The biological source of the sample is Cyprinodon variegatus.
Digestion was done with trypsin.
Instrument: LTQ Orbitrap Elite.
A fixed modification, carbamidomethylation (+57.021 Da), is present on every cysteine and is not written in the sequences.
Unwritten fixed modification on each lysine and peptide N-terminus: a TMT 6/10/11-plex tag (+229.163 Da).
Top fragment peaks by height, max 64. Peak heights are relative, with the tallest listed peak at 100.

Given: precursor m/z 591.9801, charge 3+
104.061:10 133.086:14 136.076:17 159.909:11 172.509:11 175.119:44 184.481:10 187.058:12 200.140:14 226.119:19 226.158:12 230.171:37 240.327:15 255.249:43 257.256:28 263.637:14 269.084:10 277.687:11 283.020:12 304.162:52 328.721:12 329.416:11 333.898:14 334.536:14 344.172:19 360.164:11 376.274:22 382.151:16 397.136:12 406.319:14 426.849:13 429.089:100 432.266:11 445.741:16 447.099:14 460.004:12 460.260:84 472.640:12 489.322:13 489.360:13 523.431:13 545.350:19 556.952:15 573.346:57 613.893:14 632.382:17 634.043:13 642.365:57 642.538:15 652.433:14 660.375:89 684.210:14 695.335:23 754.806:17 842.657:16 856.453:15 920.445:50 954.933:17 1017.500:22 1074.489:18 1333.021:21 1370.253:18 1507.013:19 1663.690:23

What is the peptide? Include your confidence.
TELSPPPQYIDER
Estimated probability: 99%

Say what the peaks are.
175.12 y1 | 304.16 y2 | 695.34 y5 | 920.45 y7 | 1017.50 y8 | 460.26 b2 | 573.35 b3 | 660.38 b4 | 642.37 b4-18 | 432.27 a2 | 545.35 a3 | 632.38 a4 | 136.08 Imm-Y | 230.17 whole tag